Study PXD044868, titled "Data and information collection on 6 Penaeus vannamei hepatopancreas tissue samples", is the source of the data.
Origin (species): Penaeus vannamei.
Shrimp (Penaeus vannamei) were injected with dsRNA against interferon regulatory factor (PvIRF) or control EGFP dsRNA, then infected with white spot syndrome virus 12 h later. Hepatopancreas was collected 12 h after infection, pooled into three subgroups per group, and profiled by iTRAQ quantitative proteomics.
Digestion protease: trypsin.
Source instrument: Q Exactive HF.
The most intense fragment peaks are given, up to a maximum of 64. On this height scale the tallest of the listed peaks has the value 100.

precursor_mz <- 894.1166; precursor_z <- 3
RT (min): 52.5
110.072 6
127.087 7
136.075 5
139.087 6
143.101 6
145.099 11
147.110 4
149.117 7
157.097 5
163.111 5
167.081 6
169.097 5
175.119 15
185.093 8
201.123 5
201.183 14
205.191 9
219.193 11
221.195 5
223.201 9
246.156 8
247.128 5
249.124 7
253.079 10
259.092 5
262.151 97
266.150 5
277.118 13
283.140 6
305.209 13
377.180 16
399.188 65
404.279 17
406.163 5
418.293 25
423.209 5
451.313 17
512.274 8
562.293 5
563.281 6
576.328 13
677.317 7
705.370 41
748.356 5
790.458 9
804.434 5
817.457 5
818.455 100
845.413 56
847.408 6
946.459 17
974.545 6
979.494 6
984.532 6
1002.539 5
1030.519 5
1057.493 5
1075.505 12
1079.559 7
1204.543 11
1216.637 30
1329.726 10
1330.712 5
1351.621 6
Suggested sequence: (+304.21)-VGDEIPSVDLFEETPANSVN(+0.98)SR
Confidence in the match: very strong, 98%
PTMs: an iTRAQ 8-plex tag on the N-terminus and deamidation on N20 | Chemical formula: C108[13C]7H182N29[15N]O43 | Monoisotopic mass: 2679.3182 Da | Mass error: +3.6 ppm | Matched intensity: 73%
Interpreted peaks:
y1 175.12
y2 262.15
y3 377.18
y5 563.28
y6 677.32
y7 748.36
y8 845.41
y8^2 423.21
y9 946.46
y10 1075.51
y11 1204.54
y12 1351.62
b1 404.28
b3 576.33
b4 705.37
b5 818.46
b7 1002.54
b9 1216.64
b10 1329.73
y10-H2O 1057.49
y18-H2O^2 979.49
b7-H2O 984.53
a5 790.46
a7 974.55
internal PS-CO 157.10
internal PS-H2O 167.08
internal PA 169.10
internal PS 185.09
internal FE-CO 249.12
internal EE 259.09
internal FE 277.12
internal PAN 283.14
internal PSVD 399.19
internal FEE 406.16
internal PSVDL 512.27